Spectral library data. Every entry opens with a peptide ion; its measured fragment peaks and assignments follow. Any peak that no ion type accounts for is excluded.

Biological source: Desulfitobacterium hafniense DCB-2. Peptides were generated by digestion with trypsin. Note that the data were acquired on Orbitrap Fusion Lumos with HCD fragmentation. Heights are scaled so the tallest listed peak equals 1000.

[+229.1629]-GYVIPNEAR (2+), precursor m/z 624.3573
549.329 / 1000 b3
662.414 / 791 b4
246.158 / 701 y2
450.260 / 591 b2
175.121 / 467 y1
230.172 / 400 tag ion
422.264 / 297 a2
212.105 / 296 int. PN
341.149 / 269 int. PNE
586.300 / 254 y5
521.333 / 234 a3
569.273 / 207 y5-NH3
287.194 / 194 b1
136.077 / 168 imm(Y)
412.187 / 152 int. PNEA
158.094 / 126 y1-NH3
699.385 / 119 y6
634.418 / 115 a4
873.513 / 90 b6
259.199 / 82 a1
244.095 / 82 int. NE
1002.556 / 80 b7
229.131 / 79 y2-NH3
112.088 / 76 imm(R-NH3)
798.453 / 72 y7
375.203 / 68 y3
297.122 / 61 int. NEA-H2O
184.109 / 58 int. PN-CO
615.842 / 58 prec-NH3^2
315.132 / 53 int. NEA
Probability correct: 99%

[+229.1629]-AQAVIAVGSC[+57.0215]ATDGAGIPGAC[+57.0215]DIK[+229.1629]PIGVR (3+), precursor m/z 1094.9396
783.500 / 1000 b6
1511.868 / 876 y12
599.377 / 868 b4
712.462 / 760 b5
882.569 / 506 b7
500.308 / 485 b3
756.438 / 457 y12^2
1011.696 / 382 y7
230.172 / 370 tag ion
541.350 / 272 y5
429.270 / 261 b2
939.591 / 183 b8
506.352 / 168 y7^2
571.382 / 123 a4
301.210 / 119 b1
1026.624 / 116 b9
175.120 / 113 y1
1494.844 / 109 y12-NH3
472.313 / 109 a3
898.612 / 93 y6
1414.815 / 90 y11
501.180 / 78 int. PGAC[+57.0215]D
854.571 / 72 a7
133.044 / 65 imm(C(cam))
1681.974 / 64 y14
1286.756 / 60 y9
684.467 / 59 a5
1126.723 / 59 y8
1008.613 / 53 b9-H2O
273.215 / 51 a1
331.212 / 51 y3
1186.655 / 50 b10
524.323 / 43 y5-NH3
1257.693 / 42 b11
1493.855 / 41 y12-H2O
994.670 / 40 y7-NH3
1810.032 / 40 y16
881.581 / 39 y6-NH3
1168.643 / 39 b10-H2O
274.106 / 37 int. TDG
Probability correct: 99%

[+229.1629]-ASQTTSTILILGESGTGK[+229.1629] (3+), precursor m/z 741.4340
888.470 / 1000 b7-H2O
906.480 / 941 b7
230.172 / 787 tag ion
864.469 / 767 y7
1019.565 / 735 b8
591.372 / 604 y4
1132.651 / 595 b9
433.301 / 573 y2
376.279 / 501 y1
678.404 / 431 y5
977.553 / 293 y8
718.399 / 287 b5
787.421 / 279 b6-H2O
805.432 / 246 b6
617.350 / 245 b4
1001.554 / 240 b8-H2O
534.350 / 240 y3
807.448 / 226 y6
846.458 / 204 y7-H2O
516.302 / 176 b3
199.182 / 153 int. IL-CO
599.340 / 149 b4-H2O
660.393 / 133 y5-H2O
878.485 / 116 a7
991.570 / 107 a8
227.177 / 102 int. IL
573.360 / 91 y4-H2O
959.541 / 88 y8-H2O
789.438 / 84 y6-H2O
388.242 / 74 b2
Probability correct: 99%

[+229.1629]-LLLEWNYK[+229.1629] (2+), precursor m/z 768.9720
230.172 / 1000 tag ion
343.258 / 604 b1
456.343 / 539 b2
698.472 / 484 b4
315.263 / 309 a1
839.469 / 309 y4
569.428 / 295 b3
653.389 / 259 y3
539.345 / 238 y2
376.280 / 231 y1
968.513 / 229 y5
1081.598 / 205 y6
1194.683 / 159 y7
998.597 / 158 b6
884.553 / 122 b5
428.348 / 93 a2
670.477 / 90 a4
856.558 / 85 a5
1161.662 / 57 b7
541.433 / 56 a3
159.093 / 44 imm(W)
950.503 / 44 y5-H2O
227.178 / 38 int. LL
970.602 / 35 a6
1133.666 / 34 a7
636.362 / 31 y3-NH3
301.132 / 27 int. WN
760.459 / 27 prec-NH3^2
199.182 / 26 int. LL-CO
822.442 / 25 y4-NH3
951.488 / 20 y5-NH3
356.222 / 19 int. LLE
1177.657 / 18 y7-NH3
136.077 / 15 imm(Y)
759.965 / 15 prec-H2O^2
243.136 / 15 int. LE
1064.573 / 15 y6-NH3
Probability correct: 99%